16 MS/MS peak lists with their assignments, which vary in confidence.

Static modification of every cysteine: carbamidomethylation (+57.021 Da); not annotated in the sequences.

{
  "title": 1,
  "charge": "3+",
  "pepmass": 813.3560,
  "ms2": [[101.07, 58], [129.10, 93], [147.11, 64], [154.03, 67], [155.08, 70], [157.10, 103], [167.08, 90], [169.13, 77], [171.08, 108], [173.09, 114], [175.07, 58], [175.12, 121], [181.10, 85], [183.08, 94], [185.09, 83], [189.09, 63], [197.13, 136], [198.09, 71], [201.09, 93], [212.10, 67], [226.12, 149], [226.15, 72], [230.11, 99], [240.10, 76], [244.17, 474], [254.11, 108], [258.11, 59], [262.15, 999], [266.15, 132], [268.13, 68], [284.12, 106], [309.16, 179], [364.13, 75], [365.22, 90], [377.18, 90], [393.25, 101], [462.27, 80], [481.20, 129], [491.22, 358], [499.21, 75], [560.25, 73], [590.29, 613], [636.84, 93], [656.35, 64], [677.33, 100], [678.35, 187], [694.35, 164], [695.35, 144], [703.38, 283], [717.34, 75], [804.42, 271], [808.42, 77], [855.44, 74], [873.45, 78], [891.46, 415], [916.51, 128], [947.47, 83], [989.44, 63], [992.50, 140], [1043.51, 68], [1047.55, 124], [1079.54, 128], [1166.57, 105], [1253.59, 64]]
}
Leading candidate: EATQS[Phospho]PVLT[Phospho]PSSSTSTLVNDSR selected as M+1
Confidence in the match: 85%
Next best: EAT[Phospho]QSPVLT[Phospho]PSSSTSTLVNDSR selected as M+1 [10%]
The doubt is over which residue is modified.
Calculated mass: 2436.0459 Da; Neutral mass: 2437.046 Da (M+1 peak)
Labelled peaks (first sequence): immonium Q 101.07, internal PS-CO 157.10, internal PS-H2O 167.08, internal PV-CO 169.13, internal ST-H2O 171.08, a2 173.09, internal SS 175.07, y1 175.12, b2-H2O 183.08, internal PS 185.09, internal ST 189.09, internal PV 197.13, b2 201.09, internal TQ-H2O 212.10, internal TQ 230.11, y2 262.15, b3-H2O 284.12, internal S[Phospho]PV 364.13, y3 377.18, y4 491.22, b5-H3PO4 499.21, y5 590.29, y6 703.38, y14-H3PO4++ 717.34, y7 804.42, b8-H3PO4 808.42, y8-H2O 873.45, y8 891.46, b9-H3PO4 989.44, y9 992.50, y10 1079.54, y11 1166.57, y12 1253.59

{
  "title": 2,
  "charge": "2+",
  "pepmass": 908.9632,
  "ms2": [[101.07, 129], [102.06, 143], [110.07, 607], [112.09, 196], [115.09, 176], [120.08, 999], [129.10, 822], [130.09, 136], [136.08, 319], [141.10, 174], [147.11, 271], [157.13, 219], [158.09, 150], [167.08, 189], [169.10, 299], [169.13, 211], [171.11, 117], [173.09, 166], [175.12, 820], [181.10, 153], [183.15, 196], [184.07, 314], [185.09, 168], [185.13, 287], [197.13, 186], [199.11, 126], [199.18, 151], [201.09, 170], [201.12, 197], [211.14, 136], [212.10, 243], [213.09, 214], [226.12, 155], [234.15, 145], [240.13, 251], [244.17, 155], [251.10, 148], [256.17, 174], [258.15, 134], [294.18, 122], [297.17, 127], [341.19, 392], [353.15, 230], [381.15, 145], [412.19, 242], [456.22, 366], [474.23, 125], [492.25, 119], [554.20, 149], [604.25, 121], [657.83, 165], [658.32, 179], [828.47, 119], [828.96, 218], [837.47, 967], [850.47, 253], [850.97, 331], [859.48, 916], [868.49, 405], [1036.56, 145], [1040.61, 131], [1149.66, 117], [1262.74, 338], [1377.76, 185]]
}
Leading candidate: RTT[Phospho]DILSSISTTLTAR selected as M+1
Confidence in the match: 80%
Next best: RT[Phospho]TDILSSISTTLTAR selected as M+1 [10%]
The doubt is over which residue is modified.
Neutral mass: 1815.912 Da (M+1 peak)
Labelled peaks (first sequence): immonium R-NH3 112.09, y1-NH3 158.09, y1 175.12, b2 258.15, b3-H3PO4 341.19, b4-H3PO4 456.22, b4 554.20, prec-H3PO4++ 859.48, y10 1036.56, y11 1149.66, y12 1262.74, y13 1377.76

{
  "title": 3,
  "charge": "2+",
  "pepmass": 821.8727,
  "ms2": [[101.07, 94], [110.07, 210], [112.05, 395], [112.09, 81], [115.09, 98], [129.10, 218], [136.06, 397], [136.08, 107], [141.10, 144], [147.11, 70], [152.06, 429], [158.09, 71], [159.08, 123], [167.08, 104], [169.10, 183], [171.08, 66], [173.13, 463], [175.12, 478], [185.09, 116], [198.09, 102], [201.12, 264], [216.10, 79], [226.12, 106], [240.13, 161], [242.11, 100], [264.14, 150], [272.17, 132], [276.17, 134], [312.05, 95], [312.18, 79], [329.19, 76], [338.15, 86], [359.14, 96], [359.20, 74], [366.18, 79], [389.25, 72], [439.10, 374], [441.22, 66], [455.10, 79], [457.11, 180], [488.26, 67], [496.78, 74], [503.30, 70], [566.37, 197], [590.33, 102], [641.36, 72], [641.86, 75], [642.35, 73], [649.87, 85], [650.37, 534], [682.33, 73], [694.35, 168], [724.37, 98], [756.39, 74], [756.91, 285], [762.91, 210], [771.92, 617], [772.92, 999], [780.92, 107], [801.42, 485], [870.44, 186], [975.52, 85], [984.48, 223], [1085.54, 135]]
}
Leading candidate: SLTGTTNS[Phospho]PNSNLTR
Confidence in the match: 99%
Calculated mass: 1641.7359 Da; Neutral mass: 1641.731 Da; Peptide ends: one end was not made by the enzyme
Labelled peaks: immonium R-NH3 112.09, y1-NH3 158.09, a2 173.13, y1 175.12, b2 201.12, y2 276.17, y3 389.25, y4 503.30, y5 590.33, y7 801.42, y8-H3PO4 870.44, y9-H3PO4 984.48, y10-H3PO4 1085.54

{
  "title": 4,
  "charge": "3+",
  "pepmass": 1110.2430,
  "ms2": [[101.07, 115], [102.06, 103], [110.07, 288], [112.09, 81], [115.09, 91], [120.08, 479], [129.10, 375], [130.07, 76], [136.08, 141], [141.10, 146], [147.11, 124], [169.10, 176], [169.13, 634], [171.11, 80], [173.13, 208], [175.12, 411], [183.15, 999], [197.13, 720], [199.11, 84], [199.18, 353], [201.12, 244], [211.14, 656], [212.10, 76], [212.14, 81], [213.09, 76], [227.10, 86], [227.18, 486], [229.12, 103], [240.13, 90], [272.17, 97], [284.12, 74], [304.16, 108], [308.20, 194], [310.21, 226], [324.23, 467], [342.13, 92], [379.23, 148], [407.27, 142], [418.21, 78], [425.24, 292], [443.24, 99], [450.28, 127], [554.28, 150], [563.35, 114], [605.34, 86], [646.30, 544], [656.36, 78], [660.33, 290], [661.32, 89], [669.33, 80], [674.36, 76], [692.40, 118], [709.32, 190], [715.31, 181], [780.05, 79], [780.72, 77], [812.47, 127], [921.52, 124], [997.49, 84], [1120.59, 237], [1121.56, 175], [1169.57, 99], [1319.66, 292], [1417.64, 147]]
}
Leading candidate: LLPLPVIDEPPLAAIESAAPPQGPKS[Phospho]PMNER selected as M+1
Confidence in the match: 90%
Calculated mass: 3326.6986 Da; Neutral mass: 3327.707 Da (M+1 peak)
Labelled peaks: immonium Q 101.07, immonium E 102.06, immonium R-NH3 112.09, y1 175.12, a2 199.18, b2 227.18, internal AAP 240.13, y2 304.16, internal PLP 308.20, internal LPV 310.21, b3 324.23, internal DEP 342.13, internal PPLA 379.23, y3 418.21, internal PVID 425.24, internal PVIDE 554.28, internal PPLAAI 563.35, internal PPQGPK 605.34, y5 646.30, y12-H3PO4++ 660.33, y12++ 709.32, y9-H3PO4 997.49, y22-H3PO4++ 1120.59, y22++ 1169.57, y12-H3PO4 1319.66, y12 1417.64

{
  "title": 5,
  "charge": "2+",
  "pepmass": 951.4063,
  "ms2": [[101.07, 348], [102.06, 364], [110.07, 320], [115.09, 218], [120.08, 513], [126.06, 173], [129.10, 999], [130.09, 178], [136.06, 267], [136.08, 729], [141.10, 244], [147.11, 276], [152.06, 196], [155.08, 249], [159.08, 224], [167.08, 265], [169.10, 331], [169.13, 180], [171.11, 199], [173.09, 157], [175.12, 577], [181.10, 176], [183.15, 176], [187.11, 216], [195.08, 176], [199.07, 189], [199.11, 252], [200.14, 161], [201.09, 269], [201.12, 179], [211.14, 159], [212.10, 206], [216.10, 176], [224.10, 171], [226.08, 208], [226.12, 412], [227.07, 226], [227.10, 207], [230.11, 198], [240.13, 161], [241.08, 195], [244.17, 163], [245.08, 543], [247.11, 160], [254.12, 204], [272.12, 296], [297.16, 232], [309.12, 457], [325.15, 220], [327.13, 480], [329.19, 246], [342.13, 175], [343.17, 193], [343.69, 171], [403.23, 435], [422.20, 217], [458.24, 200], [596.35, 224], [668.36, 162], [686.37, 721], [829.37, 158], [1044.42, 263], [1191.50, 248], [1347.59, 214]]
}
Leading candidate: EAAALGVFGSES[Phospho]EDEGPR selected as M+1
Confidence in the match: 50%
Next best: EAAALGVFGS[Phospho]ESEDEGPR selected as M+1 [35%]
The doubt is over which residue is modified.
Neutral mass: 1900.798 Da (M+1 peak)
Labelled peaks (first sequence): a1 102.06, immonium F 120.08, a2 173.09, y1 175.12, b2 201.09, b3-H2O 254.12, b3 272.12, b4-H2O 325.15, y3 329.19, b4 343.17, y4 458.24, y10-H3PO4 1044.42, y11-H3PO4 1191.50, y13-H3PO4 1347.59

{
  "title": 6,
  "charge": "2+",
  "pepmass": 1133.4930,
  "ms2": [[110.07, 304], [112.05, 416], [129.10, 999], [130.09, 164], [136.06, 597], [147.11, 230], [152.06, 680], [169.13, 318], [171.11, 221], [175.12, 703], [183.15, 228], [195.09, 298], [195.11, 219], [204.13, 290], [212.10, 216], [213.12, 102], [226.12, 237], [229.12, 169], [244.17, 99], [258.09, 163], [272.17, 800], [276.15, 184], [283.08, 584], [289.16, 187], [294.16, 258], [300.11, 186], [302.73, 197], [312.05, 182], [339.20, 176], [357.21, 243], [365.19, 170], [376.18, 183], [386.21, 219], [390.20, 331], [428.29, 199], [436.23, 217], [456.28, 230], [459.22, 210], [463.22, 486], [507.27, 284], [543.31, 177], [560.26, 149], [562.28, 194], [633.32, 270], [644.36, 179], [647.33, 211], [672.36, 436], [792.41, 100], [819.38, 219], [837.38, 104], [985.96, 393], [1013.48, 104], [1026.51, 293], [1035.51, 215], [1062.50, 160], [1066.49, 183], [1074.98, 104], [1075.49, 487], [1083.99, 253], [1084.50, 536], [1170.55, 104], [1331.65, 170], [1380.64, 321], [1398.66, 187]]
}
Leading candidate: HGVAAASSSS[Phospho]PTAASAAEAVSGDGK
Confidence in the match: 45%
Next best: HGVAAAS[Phospho]SSSPTAASAAEAVSGDGK [20%]; HGVAAASSS[Phospho]SPTAASAAEAVSGDGK [15%]; HGVAAASS[Phospho]SSPTAASAAEAVSGDGK [10%]
The doubt is over which residue is modified.
Neutral mass: 2264.971 Da
Labelled peaks (first sequence): immonium H 110.07, y1-H2O 129.10, y1-NH3 130.09, y1 147.11, b2 195.09, y2 204.13, b3-H2O 276.15, b3 294.16, b4 365.19, y4 376.18, b5 436.23, y5 463.22, b6 507.27, y6 562.28, y7 633.32, b10-H3PO4 837.38, y12 1062.50, y15 1331.65

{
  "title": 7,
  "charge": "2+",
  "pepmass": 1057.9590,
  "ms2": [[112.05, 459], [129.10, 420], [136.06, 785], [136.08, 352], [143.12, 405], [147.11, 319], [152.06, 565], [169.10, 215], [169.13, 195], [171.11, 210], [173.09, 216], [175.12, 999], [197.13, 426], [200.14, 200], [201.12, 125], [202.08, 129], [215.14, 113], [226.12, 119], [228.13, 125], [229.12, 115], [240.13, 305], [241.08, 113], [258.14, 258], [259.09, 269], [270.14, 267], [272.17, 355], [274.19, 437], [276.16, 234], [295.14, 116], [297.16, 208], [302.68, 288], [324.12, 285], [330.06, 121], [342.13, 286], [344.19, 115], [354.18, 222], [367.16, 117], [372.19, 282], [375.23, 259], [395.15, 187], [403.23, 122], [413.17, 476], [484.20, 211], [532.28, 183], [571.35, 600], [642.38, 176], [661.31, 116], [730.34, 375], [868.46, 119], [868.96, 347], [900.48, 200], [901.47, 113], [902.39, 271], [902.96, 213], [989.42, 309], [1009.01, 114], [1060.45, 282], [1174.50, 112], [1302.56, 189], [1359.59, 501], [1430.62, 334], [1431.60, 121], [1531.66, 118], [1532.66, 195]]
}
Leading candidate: GIGGSLTAGGANASGDS[Phospho]EEEVR selected as M+1
Confidence in the match: 98%
Calculated mass: 2112.8961 Da; Neutral mass: 2113.903 Da (M+1 peak)
Labelled peaks: a2 143.12, b2 171.11, y1 175.12, a3 200.14, internal GGS 202.08, b3 228.13, internal GSL-H2O 240.13, internal GSL 258.14, y2 274.19, a5 344.19, b5-H2O 354.18, b5 372.19, y3 403.23, y5 661.31, y6-H3PO4 730.34, y8-H3PO4 902.39, y9-H3PO4 989.42, y10-H3PO4 1060.45, y11-H3PO4 1174.50, y13-H3PO4 1302.56, y14-H3PO4 1359.59, y15-H3PO4 1430.62, y16-H3PO4 1531.66, y16-H3PO4 M+1 1532.66

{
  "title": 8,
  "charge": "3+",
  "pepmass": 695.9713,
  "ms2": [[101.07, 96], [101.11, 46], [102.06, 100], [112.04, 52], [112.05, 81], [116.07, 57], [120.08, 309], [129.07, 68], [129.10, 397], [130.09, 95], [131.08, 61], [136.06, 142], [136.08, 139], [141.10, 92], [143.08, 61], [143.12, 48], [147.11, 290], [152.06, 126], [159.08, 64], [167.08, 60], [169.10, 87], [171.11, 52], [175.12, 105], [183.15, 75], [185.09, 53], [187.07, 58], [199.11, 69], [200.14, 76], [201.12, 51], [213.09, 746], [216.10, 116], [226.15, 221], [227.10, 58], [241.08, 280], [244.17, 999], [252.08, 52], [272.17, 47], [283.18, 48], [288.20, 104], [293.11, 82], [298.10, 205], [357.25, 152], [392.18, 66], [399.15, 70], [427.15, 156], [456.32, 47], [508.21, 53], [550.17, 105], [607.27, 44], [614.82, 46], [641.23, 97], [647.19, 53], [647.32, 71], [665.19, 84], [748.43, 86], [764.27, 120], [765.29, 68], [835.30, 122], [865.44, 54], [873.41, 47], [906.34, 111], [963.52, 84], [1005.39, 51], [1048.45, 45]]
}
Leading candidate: SLAYSEPHYPS[Phospho]PWMDPK selected as M+1
Confidence in the match: 15%
Next best: S[Phospho]DADRDTDEITQEEKPR selected as M+1 [10%]; SDADRDTDEIT[Phospho]QEEKPR selected as M+1 [10%]
Neutral mass: 2084.892 Da (M+1 peak)
Labelled peaks (first sequence): immonium K 101.11, immonium E 102.06, y1-H2O 129.10, y1-NH3 130.09, immonium Y 136.08, y1 147.11, b2 201.12, y2-H2O 226.15, y2 244.17, b9 1048.45

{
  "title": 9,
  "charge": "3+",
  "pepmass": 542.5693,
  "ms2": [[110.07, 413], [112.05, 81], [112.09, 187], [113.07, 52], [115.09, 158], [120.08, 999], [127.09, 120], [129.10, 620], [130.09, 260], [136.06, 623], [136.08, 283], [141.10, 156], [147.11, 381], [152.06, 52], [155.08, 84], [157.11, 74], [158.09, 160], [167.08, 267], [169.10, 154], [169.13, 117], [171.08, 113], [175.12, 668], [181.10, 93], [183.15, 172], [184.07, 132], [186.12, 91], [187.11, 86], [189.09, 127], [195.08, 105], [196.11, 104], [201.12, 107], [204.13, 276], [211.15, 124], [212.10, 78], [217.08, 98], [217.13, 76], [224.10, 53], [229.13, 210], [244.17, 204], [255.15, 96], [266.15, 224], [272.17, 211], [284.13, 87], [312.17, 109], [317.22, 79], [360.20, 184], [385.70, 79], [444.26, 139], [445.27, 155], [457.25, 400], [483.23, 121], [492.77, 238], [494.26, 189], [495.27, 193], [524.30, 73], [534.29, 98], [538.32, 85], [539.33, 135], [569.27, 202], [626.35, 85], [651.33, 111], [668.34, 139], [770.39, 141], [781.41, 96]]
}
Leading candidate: not identified
Neutral mass: 1624.686 Da

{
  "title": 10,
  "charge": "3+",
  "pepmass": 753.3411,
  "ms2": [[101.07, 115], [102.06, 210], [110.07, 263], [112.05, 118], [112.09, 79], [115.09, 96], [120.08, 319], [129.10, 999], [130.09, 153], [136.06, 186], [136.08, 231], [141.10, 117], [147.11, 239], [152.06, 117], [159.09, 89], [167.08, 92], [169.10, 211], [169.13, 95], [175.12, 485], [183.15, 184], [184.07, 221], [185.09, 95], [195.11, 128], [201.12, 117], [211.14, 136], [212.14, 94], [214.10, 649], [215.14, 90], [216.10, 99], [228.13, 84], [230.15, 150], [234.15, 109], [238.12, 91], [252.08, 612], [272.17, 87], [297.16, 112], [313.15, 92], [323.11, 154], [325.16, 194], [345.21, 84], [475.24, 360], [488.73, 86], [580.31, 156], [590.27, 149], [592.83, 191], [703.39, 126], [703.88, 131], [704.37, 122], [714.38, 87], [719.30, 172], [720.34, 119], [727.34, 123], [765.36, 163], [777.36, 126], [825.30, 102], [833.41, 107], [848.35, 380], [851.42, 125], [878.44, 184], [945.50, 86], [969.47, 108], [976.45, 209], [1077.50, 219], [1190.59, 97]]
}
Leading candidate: KGES[Phospho]QTNIEITKEEDWNR selected as M+1
Confidence in the match: 70%
Next best: KGESQT[Phospho]NIEITKEEDWNR selected as M+1 [25%]
The doubt is over which residue is modified.
Neutral mass: 2257.001 Da (M+1 peak)
Labelled peaks (first sequence): immonium Q 101.07, immonium E 102.06, immonium R-NH3 112.09, immonium W 159.09, b2-NH3 169.10, y1 175.12, b3-H2O 297.16, y3 475.24, y7++ 488.73, y4 590.27, y5 719.30, b7-H3PO4 727.34, y12-NH3++ 765.36, b7 825.30, y6 848.35, b9-H3PO4 969.47, y7 976.45, y8 1077.50, y9 1190.59

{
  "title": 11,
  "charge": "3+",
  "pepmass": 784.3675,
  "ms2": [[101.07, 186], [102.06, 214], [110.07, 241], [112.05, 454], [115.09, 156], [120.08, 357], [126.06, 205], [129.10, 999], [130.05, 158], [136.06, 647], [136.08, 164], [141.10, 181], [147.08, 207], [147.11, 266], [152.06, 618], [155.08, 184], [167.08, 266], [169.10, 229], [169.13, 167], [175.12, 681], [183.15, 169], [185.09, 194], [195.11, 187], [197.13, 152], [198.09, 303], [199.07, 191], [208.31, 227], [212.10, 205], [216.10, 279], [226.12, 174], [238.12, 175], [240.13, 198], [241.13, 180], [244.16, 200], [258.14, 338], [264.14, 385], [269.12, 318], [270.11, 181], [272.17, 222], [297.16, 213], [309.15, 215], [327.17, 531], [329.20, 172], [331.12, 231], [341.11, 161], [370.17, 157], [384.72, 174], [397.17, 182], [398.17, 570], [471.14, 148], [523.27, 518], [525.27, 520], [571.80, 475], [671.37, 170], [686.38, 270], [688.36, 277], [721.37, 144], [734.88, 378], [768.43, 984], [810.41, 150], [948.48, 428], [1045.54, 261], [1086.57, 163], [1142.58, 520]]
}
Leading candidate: AGSAEPASANTSIS[Phospho]SAVPPSDKPK selected as M+2
Confidence in the match: 15%
Next best: AGSAEPASANTSISS[Phospho]AVPPSDKPK selected as M+2 [15%]; AGSAEPAS[Phospho]AN[Deamidated]TSISSAVPPSDKPK selected as M+1 [10%]; AGSAEPASANTS[Phospho]ISSAVPPSDKPK selected as M+2 [10%]
Neutral mass: 2350.081 Da (M+2 peak)
Labelled peaks (first sequence): a2 101.07, immonium E 102.06, y1-H2O 129.10, y1 147.11, b3-H2O 198.09, b3 216.10, y2 244.16, b4-H2O 269.12, y7++ 384.72, b5-H2O 398.17, y6 671.37, y7 768.43

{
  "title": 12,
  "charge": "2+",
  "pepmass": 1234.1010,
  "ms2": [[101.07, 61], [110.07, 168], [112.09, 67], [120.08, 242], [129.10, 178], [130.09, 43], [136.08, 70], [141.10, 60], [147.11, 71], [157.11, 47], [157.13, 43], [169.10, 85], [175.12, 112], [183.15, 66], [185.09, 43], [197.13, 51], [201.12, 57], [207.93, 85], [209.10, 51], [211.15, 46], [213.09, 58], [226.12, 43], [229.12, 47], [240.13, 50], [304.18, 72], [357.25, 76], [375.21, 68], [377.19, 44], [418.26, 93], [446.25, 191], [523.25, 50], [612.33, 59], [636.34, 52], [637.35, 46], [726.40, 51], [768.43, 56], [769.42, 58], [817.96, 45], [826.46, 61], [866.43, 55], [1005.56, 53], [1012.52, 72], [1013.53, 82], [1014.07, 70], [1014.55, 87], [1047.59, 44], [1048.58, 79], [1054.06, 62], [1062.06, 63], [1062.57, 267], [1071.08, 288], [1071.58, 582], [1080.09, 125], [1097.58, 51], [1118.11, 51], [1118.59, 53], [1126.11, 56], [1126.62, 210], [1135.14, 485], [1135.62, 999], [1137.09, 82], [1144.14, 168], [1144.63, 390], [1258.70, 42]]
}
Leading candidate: RFAAPS[Phospho]RPLS[Phospho]PLPAHALFNDK selected as M+2
Confidence in the match: 90%
Calculated mass: 2464.1818 Da; Neutral mass: 2466.187 Da (M+2 peak)
Labelled peaks: immonium H 110.07, immonium R-NH3 112.09, immonium F 120.08, y1-H2O 129.10, y1-NH3 130.09, y1 147.11, b2 304.18, b3 375.21, a4 418.26, b4 446.25, y4 523.25, b6-H3PO4 612.33, y5 636.34, b7-H3PO4 768.43, y9 1012.52, y9 M+1 1013.53

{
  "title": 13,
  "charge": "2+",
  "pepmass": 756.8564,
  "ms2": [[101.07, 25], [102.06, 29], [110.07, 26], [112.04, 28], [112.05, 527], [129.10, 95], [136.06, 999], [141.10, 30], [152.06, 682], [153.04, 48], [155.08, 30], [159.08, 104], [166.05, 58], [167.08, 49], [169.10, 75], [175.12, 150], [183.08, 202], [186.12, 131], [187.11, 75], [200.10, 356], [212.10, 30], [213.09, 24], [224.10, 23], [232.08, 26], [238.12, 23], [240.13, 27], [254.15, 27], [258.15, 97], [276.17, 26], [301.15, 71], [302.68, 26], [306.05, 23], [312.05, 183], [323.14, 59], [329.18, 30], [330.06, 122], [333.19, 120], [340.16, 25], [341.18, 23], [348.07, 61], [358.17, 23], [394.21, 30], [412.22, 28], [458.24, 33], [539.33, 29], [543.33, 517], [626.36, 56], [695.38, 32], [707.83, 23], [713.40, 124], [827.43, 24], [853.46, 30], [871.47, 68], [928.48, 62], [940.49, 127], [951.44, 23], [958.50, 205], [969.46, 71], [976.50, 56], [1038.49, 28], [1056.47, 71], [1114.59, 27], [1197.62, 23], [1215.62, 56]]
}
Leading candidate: AQTGVSGTST[Phospho]PIGTR
Confidence in the match: 90%
Next best: AQTGVSGTS[Phospho]TPIGTR [5%]
The doubt is over which residue is modified.
Calculated mass: 1511.6981 Da; Neutral mass: 1511.698 Da; Peptide ends: one end was not made by the enzyme
Labelled peaks (first sequence): immonium Q 101.07, y1 175.12, b2-NH3 183.08, b2 200.10, internal TGV-H2O 240.13, internal TGV 258.15, y2 276.17, b3 301.15, y3 333.19, b4-H2O 340.16, b4 358.17, y5 543.33, y6-H3PO4 626.36, y7-H3PO4 713.40, y9-H3PO4 871.47, y10-H3PO4 958.50, b11-H3PO4 969.46, y10 1056.47, y12-H3PO4 1114.59, y13-H3PO4 1215.62

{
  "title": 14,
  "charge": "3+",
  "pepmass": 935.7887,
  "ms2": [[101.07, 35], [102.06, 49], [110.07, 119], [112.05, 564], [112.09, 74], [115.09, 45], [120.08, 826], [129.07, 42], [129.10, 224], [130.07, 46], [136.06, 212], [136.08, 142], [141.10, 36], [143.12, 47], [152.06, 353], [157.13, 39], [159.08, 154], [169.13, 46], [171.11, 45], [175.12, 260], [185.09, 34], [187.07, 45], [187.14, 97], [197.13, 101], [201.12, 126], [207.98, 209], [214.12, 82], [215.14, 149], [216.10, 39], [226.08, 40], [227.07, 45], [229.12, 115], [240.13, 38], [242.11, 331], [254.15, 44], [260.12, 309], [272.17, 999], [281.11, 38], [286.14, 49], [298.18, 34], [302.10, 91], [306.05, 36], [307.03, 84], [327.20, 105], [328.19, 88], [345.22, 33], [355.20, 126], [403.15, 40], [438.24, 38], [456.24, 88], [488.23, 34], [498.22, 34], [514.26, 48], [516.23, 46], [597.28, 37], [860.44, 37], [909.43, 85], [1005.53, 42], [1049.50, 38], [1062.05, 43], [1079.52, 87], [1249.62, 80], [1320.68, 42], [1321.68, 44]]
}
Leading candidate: TGTLTGEDLVVEGIAGLGLGHSGTDT[Phospho]PR selected as M+2
Confidence in the match: 30%
Neutral mass: 2804.344 Da (M+2 peak)
Labelled peaks: immonium E 102.06, immonium H 110.07, immonium R-NH3 112.09, b2 159.08, y1 175.12, b3-H2O 242.11, b3 260.12, y2 272.17, y5-H3PO4++ 286.14, internal GED 302.10, internal DLV 328.19, b4-H2O 355.20, internal TGED 403.15, b5-H2O 456.24, y9-H3PO4 909.43, y11-H3PO4 1079.52, y13-H3PO4 1249.62, y14-H3PO4 1320.68, y14-H3PO4 M+1 1321.68

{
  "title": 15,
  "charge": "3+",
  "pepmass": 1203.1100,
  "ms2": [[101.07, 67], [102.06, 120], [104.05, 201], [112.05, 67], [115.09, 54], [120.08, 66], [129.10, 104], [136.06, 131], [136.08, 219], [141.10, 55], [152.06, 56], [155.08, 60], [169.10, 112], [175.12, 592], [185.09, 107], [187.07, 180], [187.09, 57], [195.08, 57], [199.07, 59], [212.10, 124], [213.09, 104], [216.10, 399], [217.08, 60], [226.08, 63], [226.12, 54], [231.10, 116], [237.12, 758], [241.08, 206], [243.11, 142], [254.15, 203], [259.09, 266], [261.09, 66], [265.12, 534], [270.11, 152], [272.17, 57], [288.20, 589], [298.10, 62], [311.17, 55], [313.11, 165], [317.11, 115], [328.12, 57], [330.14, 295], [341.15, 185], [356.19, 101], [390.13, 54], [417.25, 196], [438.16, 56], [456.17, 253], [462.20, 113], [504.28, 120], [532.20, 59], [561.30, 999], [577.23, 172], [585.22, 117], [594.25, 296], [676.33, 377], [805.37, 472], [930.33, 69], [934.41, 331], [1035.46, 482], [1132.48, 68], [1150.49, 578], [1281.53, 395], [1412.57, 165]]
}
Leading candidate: TYSQNPGGEDEMMT[Phospho]EGEEEMMDTEEDGSELR selected as M+1
Confidence in the match: 90%
Calculated mass: 3605.2987 Da; Neutral mass: 3606.308 Da (M+1 peak)
Labelled peaks: immonium Q 101.07, immonium E 102.06, immonium M 104.05, immonium Y 136.08, internal PG 155.08, y1 175.12, internal GE 187.07, internal DT-H2O 199.07, internal NP 212.10, internal TE-H2O 213.09, internal SQ 216.10, internal DT 217.08, internal TE 231.10, a2 237.12, internal EE-H2O 241.08, internal QN 243.11, internal EE 259.09, internal EM 261.09, b2 265.12, y2 288.20, internal SQN 330.14, internal PGGE 341.15, internal EEM 390.13, y3 417.25, internal PGGED 456.17, b4-H2O 462.20, y4 504.28, y5 561.30, b5-NH3 577.23, internal PGGEDE 585.22, b5 594.25, y6 676.33, y7 805.37, y8 934.41, y9 1035.46, y10-H2O 1132.48, y10 1150.49, y11 1281.53, y12 1412.57

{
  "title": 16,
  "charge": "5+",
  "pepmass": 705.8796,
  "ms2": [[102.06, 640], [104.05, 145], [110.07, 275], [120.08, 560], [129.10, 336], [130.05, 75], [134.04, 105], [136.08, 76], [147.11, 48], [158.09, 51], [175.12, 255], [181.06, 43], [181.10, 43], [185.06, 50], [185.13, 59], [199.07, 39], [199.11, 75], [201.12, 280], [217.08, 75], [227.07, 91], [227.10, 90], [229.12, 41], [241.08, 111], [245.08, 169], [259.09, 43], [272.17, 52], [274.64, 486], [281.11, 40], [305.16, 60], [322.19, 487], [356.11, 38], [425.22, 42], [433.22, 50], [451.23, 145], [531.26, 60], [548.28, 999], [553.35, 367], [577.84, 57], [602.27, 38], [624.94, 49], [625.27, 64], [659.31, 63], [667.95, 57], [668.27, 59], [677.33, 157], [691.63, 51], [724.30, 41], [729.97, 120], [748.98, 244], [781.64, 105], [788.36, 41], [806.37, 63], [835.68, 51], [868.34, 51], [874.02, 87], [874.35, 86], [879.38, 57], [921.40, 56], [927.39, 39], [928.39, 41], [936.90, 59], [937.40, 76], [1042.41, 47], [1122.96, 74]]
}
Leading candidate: DLNS[Phospho]DREDDVADRHHDEADGMEDEEPEFR selected as M+2
Confidence in the match: 99%
Calculated mass: 3522.3539 Da; Neutral mass: 3524.362 Da (M+2 peak)
Labelled peaks: immonium E 102.06, immonium M 104.05, immonium H 110.07, immonium F 120.08, y1-NH3 158.09, y1 175.12, internal EP-CO 199.11, a2 201.12, internal ED-CO 217.08, internal ED-H2O 227.07, internal EP 227.10, b2 229.12, internal EE-H2O 241.08, internal ED 245.08, internal EE 259.09, y4++ 274.64, y2-NH3 305.16, y2 322.19, y3-H2O 433.22, y3 451.23, y4-NH3 531.26, y4 548.28, y5-H2O 659.31, y11-H2O++ 668.27, y5 677.33, b18+++ 724.30, b20+++ 781.64, y6-H2O 788.36, y6 806.37, b22+++ 868.34, b15-H3PO4++ 879.38, y7 921.40, b8-H3PO4 927.39, b15++ 928.39, b16-H3PO4++ 936.90, b16-H3PO4++ M+1 937.40, b9-H3PO4 1042.41, b20-H3PO4++ 1122.96

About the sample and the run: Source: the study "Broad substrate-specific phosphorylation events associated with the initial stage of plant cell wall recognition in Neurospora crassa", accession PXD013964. Organism: Neurospora crassa. Proteolytic enzyme: trypsin. The instrument was Q Exactive.